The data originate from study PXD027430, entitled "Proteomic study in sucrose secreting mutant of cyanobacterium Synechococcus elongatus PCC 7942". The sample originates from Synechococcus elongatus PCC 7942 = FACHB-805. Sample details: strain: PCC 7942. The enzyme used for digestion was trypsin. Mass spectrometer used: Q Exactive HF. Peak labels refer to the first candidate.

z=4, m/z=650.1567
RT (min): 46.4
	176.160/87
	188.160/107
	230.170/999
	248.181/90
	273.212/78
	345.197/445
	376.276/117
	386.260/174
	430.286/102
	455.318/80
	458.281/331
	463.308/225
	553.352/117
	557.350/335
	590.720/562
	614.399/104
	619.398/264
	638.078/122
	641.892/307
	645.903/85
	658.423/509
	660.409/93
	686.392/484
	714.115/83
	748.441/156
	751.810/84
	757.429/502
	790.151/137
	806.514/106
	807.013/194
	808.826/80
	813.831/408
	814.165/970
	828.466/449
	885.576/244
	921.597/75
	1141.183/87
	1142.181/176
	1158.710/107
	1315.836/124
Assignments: 230.170 -> tag ion, 345.197 -> b1, 376.276 -> y1, 430.286 -> a2, 455.318 -> PK(+229.16) internal, 458.281 -> b2, 463.308 -> y2, 553.352 -> y6(2+), 557.350 -> b3, 590.720 -> y10(3+), 614.399 -> y11(3+), 619.398 -> y4, 638.078 -> y12(3+), 641.892 -> b8(2+), 645.903 -> parent-NH3(4+), 658.423 -> y8(2+), 660.409 -> b12(3+), 686.392 -> b4, 714.115 -> y14(3+), 748.441 -> y5, 751.810 -> y15(3+), 757.429 -> b5, 828.466 -> b6, 885.576 -> y10(2+), 1315.836 -> y8
Proposed sequence: (+229.16)-DLVEAAPK(+229.16)PIK(+229.16)EGVSK(+229.16) - confident, 99%
Matched intensity: 71%
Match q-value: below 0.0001
Protein's organism: Synechococcus elongatus
Measured neutral mass: 2596.598 Da